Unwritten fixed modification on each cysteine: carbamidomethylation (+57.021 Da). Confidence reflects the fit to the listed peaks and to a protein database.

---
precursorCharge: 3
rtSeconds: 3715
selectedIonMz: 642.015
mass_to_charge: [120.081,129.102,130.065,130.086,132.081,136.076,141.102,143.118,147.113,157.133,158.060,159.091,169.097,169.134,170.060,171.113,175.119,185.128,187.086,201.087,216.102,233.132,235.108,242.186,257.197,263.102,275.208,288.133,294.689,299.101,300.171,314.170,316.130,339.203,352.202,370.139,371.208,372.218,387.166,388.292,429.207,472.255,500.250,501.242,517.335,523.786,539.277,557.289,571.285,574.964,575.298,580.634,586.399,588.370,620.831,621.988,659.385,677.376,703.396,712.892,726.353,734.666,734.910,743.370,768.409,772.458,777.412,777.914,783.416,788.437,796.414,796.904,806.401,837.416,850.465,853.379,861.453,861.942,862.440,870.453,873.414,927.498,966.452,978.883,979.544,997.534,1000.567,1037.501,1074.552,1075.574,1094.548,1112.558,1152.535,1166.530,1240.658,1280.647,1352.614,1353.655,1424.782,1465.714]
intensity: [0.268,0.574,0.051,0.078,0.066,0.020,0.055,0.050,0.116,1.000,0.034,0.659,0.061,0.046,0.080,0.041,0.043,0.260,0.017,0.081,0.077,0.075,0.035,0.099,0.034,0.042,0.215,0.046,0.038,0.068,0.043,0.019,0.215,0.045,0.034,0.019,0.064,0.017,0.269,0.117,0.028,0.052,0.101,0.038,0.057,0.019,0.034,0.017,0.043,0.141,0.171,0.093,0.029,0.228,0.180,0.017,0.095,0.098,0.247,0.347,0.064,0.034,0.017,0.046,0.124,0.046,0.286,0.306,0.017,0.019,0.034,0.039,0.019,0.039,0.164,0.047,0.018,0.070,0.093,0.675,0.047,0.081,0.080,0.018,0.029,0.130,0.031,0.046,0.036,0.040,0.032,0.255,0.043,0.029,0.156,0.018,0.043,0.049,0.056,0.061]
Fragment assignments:
147.113 y1 +K
275.208 y2 +K
388.292 y3 +I
517.335 y4 +E
588.370 y5 +A
294.689 y5²⁺
703.396 y6 +D
352.202 y6²⁺
850.465 y7 +F
997.534 y8 +F
1112.558 y9 +D
1240.658 y10 +K
620.831 y10²⁺
677.376 y11²⁺ +I
1424.782 y12 +A
712.892 y12²⁺
777.412 y13²⁺ +E
870.453 y14²⁺ +W
580.634 y14³⁺
185.128 b2 +AI
371.208 b3 +W
500.250 b4 +E
571.285 b5 +A
927.498 b8 +IKD
1074.552 b9 +F
129.102 y1-H2O
130.086 y1-NH3
257.197 y2-H2O
1094.548 y9-H2O
768.409 y13-H2O²⁺
861.453 y14-H2O²⁺
861.942 y14-NH3²⁺
157.133 a2
472.255 a4
201.087 int EA
235.108 int DF-CO
242.186 int IK
263.102 int DF
288.133 int WE-CO
300.171 int IW
314.170 int EAI
316.130 int WE
387.166 int WEA
120.081 F immonium
159.091 W immonium
777.914 y13²⁺ 13C
862.440 y14-NH3²⁺ 13C
ID: AIWEAIKDFFDAEIKK
Confidence: firm
PTMs: none; Molecular formula: C92H138N20O25; Matched intensity: 77%; Cleavages seen: 14 of 15; Species: Homo sapiens; Neutral mass: 1923.023 Da; Order not shown by the fragments: A1-I2

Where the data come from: Source species: Homo sapiens. These are HCD spectra.